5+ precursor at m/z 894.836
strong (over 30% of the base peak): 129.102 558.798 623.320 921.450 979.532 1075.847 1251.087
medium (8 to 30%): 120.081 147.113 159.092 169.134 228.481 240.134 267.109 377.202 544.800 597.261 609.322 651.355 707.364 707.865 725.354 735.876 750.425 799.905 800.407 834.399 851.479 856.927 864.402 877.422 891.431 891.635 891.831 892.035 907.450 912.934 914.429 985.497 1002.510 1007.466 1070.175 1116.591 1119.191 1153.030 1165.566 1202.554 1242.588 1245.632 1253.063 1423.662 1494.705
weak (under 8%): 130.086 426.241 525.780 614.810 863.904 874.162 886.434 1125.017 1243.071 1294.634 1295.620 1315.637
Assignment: RPPNSVVTQHEPAGQNEKPVGSFWTTMAEEDEQRLFTEK (confidence 0.99)
Elemental formula: C194H297N55O65S
Theoretical neutral mass: 4469.1346 Da
Matched intensity: 82%
Cleavages seen: 23 of 38
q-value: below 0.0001
Taxon: Homo sapiens
Measured neutral mass: 4469.144 Da
Stretches of unproven order: R1-V6, P12-A13, G21-F23, T26-M27, E30-D31, E32-F36, T37-E38
Ion assignments: y1 (147.113), y3 (377.202), y8++ (525.780), y10 (1294.634), y11 (1423.662), y12 (1494.705), y14++ (863.904), y15++ (914.429), y16++ (1007.466), y19++ (1153.030), y20++ (1202.554), y21++ (1251.087), y21+++ (834.399), y28+++ (1075.847), b6 (651.355), b7 (750.425), b8 (851.479), b8++ (426.241), b9 (979.532), b10 (1116.591), b10++ (558.798), b11 (1245.632), b11++ (623.320), b13++ (707.364), b14++ (735.876), b15++ (799.905), b16++ (856.927), b17++ (921.450), b18++ (985.497), y1-H2O (129.102), y1-NH3 (130.086), b11-NH3++ (614.810), b17-NH3++ (912.934), parent-NH3^5 (891.431), internal-HE (267.109), internal-PAGQNE (597.261), imm. F (120.081), imm. W (159.092), b13++ isotope (707.865), b15++ isotope (800.407), y14++ isotope (864.402), parent-NH3^5 isotope (891.635), parent-NH3^5 2nd isotope (891.831), parent-NH3^5 3rd isotope (892.035)

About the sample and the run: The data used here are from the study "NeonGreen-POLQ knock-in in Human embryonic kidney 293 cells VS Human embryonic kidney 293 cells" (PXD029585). The sample comes from Homo sapiens. Recorded for this sample: strain: HEK-293T; material: nuclear extract; extract: mNeonGreen-Trap immunoprecipitation. Proteins were subjected to digestion with trypsin. Fragmentation was carried out by HCD, with Orbitrap Exploris 480 as the instrument.